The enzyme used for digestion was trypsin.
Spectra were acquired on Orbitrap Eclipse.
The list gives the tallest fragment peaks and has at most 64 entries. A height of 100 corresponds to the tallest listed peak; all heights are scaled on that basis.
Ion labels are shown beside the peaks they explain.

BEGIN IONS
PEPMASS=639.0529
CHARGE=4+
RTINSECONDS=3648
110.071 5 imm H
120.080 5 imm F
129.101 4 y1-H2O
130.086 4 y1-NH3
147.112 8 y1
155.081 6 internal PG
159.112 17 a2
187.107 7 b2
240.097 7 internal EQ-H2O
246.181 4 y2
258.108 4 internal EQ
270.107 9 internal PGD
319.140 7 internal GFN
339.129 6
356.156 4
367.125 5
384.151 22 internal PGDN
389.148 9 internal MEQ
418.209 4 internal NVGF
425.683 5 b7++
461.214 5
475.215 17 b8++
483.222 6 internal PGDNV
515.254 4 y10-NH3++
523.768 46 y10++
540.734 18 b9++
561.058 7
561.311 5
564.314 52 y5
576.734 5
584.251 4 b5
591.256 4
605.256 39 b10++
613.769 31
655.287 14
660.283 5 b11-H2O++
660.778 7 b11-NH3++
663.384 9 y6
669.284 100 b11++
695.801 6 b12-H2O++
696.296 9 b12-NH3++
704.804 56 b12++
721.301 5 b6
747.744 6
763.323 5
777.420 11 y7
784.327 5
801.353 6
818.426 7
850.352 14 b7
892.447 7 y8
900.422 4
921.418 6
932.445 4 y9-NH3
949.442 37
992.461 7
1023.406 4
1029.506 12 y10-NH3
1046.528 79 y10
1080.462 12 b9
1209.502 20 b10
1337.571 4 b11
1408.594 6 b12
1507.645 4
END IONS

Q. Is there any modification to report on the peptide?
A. None.

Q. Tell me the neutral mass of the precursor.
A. 2552.182 Da, the result of (m/z minus 1.00728) times 4.

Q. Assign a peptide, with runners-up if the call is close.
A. {"SVEMHHEVMEQAVPGDNVGFNVK": "almost certain, 99%"}

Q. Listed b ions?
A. b2, b5, b6, b7, b8, b9, b10, b11 and b12.

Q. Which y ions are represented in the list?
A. y1, y2, y5, y6, y7, y8 and y10.

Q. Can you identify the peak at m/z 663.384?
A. For m/z 663.384, the assignment is y6: the last 6 residues (VGFNVK), charge 1+.